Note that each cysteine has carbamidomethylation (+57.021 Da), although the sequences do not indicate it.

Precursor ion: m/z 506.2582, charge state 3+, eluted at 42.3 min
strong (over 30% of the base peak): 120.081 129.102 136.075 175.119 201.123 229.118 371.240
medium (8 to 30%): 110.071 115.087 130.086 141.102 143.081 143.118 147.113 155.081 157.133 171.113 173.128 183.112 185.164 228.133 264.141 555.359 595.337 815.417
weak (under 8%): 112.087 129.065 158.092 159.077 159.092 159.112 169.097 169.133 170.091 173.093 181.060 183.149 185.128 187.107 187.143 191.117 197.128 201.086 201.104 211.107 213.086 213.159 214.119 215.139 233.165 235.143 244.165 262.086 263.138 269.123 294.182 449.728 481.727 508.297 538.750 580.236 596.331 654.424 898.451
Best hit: DLVLNM(+15.99)GYSHPVR - 0.99
PTMs: oxidation on M6; Calculated monoisotopic mass: 1515.7504 Da; Intensity explained: 48%; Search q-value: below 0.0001; Source protein: Ribosomal protein L6 (rpl6, G9FI75); Organism: Phaeocystis antarctica
Assignments:
| m/z | ion |
|---|---|
| 110.07 | H immonium |
| 112.09 | R-NH3 immonium |
| 136.08 | Y immonium |
| 158.09 | y1-NH3 |
| 169.13 | int PV-CO |
| 175.12 | y1 |
| 185.16 | int LV-CO |
| 197.13 | int PV |
| 201.12 | a2 |
| 211.11 | b2-H2O |
| 213.16 | int LV |
| 228.13 | int LN |
| 229.12 | b2 |
| 262.09 | int NM(+15.99) |
| 371.24 | y3 |
| 449.73 | y8-CH4SO++ |
| 481.73 | y8++ |
| 508.30 | y4 |
| 538.75 | y9++ |
| 815.42 | y7 |
| 898.45 | y8-CH4SO |

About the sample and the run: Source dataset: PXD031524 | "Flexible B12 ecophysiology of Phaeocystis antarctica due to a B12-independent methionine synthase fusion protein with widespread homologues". The sample originates from Phaeocystis antarctica. Cleavage enzyme: trypsin. Note that the instrument was Q Exactive.